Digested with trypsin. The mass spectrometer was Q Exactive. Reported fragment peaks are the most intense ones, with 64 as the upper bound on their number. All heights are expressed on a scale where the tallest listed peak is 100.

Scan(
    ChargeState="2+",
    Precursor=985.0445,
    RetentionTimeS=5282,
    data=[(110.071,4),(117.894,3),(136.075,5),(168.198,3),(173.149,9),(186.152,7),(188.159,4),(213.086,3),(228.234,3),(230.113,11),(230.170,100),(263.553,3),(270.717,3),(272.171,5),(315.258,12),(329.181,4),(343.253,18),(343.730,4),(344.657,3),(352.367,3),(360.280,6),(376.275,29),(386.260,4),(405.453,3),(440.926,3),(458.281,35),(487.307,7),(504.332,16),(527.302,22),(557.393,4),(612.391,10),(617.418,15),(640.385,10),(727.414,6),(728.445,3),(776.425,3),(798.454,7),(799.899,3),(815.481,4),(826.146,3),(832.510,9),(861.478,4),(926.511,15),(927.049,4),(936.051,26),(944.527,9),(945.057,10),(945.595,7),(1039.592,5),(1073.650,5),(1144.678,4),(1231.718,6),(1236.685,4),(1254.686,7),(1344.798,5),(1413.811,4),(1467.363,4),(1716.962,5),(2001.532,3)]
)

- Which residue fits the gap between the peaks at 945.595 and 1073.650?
  The separation is 128.055, consistent with glutamine (Q) at residue mass 128.059.

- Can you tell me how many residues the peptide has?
  Residues: 13.

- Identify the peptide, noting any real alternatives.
  (+229.16)-IDS(+79.97)LSAQLSQLQK(+229.16)
Confidence in the match: 99%
Close rivals: n/a

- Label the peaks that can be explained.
    376.28 y1
  504.33 y2
  617.42 y3
  832.51 y5
  945.60 y6
  1073.65 y7
  1144.68 y8
  1231.72 y9
  1344.80 y10
  343.25 b1
  458.28 b2
  487.31 y2-NH3
  728.45 y4-NH3
  815.48 y5-NH3
  1413.81 y11-H3PO4
  527.30 b3-H3PO4
  640.39 b4-H3PO4
  727.41 b5-H3PO4
  798.45 b6-H3PO4
  926.51 b7-H3PO4
  1039.59 b8-H3PO4
  1254.69 b10-H3PO4
  315.26 a1
  936.05 parent-H3PO4++
  329.18 internal QLS
  230.17 whole tag

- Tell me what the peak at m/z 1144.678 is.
  The signal at m/z 1144.678 corresponds to y8, namely the last 8 residues (AQLSQLQK), charge 1+.

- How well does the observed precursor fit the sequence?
  Calculation gives m/z 985.0422, hence an error of +2.3 ppm.

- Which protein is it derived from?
  Prelamin-A/C (LMNA, P02545), residues 299 to 311.

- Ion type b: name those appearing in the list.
  b1 and b2.